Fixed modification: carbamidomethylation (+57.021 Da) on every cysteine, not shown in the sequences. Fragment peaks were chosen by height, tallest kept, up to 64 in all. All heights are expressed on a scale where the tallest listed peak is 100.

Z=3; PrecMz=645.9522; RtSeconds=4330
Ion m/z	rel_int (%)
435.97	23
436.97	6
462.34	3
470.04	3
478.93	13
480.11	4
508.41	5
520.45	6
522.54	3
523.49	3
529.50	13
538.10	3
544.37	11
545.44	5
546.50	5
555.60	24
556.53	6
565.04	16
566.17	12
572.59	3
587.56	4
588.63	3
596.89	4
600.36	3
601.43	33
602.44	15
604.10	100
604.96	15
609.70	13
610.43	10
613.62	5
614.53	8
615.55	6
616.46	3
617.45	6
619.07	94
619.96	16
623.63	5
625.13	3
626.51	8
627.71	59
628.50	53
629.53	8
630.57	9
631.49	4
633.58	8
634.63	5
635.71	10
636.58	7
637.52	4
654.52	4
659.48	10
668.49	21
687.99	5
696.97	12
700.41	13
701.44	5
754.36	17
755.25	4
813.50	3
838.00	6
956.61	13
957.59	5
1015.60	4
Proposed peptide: unassigned
Neutral mass: 1934.835 Da

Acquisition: The sample originates from Homo sapiens. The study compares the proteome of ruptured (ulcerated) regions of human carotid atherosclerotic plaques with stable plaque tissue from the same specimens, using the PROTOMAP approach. Sample details: material: carotid atherosclerotic plaque tissue; clinical group: carotid atherosclerosis; method: SDS-PAGE in-gel tryptic digest, label-free LC-MS/MS; fraction: gel band 3. Peptides were produced with trypsin as the protease. The spectra were recorded with CID fragmentation. MS2 resolution: low (0.5 m/z tolerance).